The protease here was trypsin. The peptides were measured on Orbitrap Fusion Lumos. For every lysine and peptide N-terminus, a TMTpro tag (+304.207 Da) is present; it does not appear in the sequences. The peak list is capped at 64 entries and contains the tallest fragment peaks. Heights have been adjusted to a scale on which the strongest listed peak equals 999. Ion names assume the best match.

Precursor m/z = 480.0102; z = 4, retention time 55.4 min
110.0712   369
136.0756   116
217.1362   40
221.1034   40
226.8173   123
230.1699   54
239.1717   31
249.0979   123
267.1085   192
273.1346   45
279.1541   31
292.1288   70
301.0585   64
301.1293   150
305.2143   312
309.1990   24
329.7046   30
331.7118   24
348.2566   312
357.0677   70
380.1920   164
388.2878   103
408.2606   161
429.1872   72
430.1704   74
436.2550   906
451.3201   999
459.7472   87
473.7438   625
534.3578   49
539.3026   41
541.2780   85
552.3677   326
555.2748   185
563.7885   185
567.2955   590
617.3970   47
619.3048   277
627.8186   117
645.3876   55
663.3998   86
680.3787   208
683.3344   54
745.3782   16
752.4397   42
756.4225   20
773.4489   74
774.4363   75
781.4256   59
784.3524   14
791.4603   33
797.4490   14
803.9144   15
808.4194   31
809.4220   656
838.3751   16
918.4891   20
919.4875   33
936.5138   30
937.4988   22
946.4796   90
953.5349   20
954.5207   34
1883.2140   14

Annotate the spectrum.
mz,ion
110.0712,imm(H)
136.0756,imm(Y)
249.0979,int. EH-H2O
267.1085,int. EH
273.1346,int. HY-CO
292.1288,int. YQ
301.1293,int. HY
305.2143,whole tag
331.7118,y_3-H2O++
380.1920,int. LEH
408.2606,a_1+
429.1872,int. HYQ
430.1704,int. EHY
436.2550,b_1+
451.3201,y_1+
473.7438,b_5++
534.3578,y_2-H2O+
539.3026,a_2+
552.3677,y_2+
555.2748,b_6++
567.2955,b_2+
619.3048,b_7++
663.3998,y_3-NH3+
680.3787,b_3+
683.3344,b_8++
781.4256,a_4+
791.4603,y_4-NH3+
809.4220,b_4+
918.4891,a_5+
946.4796,b_5+
953.5349,y_5-H2O+
954.5207,y_5-NH3+

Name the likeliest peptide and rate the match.
MMLEHYQQTK (confidence 0.99)

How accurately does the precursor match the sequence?
Referenced to the computed m/z of 480.0109, the error is -1.5 ppm.

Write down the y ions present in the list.
y1 and y2.

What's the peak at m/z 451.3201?
m/z: 451.3201 | Ion: y_1+ | Description: the last residue (K), charge 1+